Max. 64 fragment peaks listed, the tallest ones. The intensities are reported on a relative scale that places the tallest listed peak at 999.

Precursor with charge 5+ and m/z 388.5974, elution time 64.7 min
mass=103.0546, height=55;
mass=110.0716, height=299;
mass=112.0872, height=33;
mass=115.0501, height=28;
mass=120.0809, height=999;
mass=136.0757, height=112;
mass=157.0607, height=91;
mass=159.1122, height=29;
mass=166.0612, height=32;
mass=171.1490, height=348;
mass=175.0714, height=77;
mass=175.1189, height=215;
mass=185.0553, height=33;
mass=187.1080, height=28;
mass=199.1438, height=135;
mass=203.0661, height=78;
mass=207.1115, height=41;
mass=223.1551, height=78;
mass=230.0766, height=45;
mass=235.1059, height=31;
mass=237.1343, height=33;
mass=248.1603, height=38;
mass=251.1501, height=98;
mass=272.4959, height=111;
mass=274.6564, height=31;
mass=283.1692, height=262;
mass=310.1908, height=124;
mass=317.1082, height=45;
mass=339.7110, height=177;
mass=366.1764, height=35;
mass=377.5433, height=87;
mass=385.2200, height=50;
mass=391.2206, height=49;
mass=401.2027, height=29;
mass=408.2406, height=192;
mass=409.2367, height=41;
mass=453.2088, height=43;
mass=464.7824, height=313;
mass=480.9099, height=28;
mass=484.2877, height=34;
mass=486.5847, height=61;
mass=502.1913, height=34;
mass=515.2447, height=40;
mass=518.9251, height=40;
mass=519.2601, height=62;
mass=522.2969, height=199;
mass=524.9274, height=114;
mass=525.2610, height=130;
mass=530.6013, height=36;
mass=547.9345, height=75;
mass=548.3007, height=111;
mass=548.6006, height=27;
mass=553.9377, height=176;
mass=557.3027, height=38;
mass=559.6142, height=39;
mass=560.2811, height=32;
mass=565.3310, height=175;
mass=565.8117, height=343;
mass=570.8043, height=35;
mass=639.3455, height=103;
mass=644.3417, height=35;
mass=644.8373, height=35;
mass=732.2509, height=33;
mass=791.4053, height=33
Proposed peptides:
* VVSDNM[+15.9949]FSDLHIPHRR [almost certain]
Chemical formula: C83H131N27O25S | Calculated monoisotopic mass: 1937.9530 Da | Precursor mass error: -1.2 ppm | Source protein: Uncharacterized protein (5564694, A0A6I8U8Z2) | Position in protein: 273-288 | Protein's organism: Aedes aegypti | Stretches of unproven order: S3-D4, P13-R15
What each peak is: 110.0716 Imm-H | 112.0872 Imm-R-NH3 | 120.0809 Imm-F | 159.1122 internal VS-CO | 171.1490 a2 | 175.0714 internal SD-CO | 175.1189 y1 | 185.0553 internal SD-H2O | 187.1080 internal VS | 199.1438 b2 | 203.0661 internal SD | 207.1115 internal FS-CO | 223.1551 internal LH-CO | 230.0766 internal DN | 235.1059 internal FS | 251.1501 internal LH | 272.4959 y6(3+) | 274.6564 y4-NH3(2+) | 283.1692 y4(2+) | 310.1908 y7(3+) | 317.1082 internal SDN | 339.7110 y5(2+) | 366.1764 internal DLH | 377.5433 y9(3+) | 391.2206 internal PHR | 401.2027 b4 | 408.2406 y6(2+) | 453.2088 internal SDLH | 464.7824 y7(2+) | 515.2447 b5 | 522.2969 y8(2+) | 548.3007 y4-NH3 | 557.3027 y9-NH3(2+) | 565.3310 y4 | 565.8117 y9(2+) | 639.3455 y10(2+)

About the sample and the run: The specimen is from Aedes aegypti aegypti. Aedes aegypti females were injected with dsRNA against eggshell organizing factor 1 (EOF1) or a firefly luciferase control, then blood fed. Eggshells from mature follicles were isolated and their proteins compared by proteomics to find proteins changed by EOF1 knockdown. Sample details: material: eggshell from mature ovarian follicles; extract: 6 M guanidine hydrochloride extraction, gel band; time: 4 days after blood meal. The protease here was trypsin. Spectrometer: Q Exactive Plus.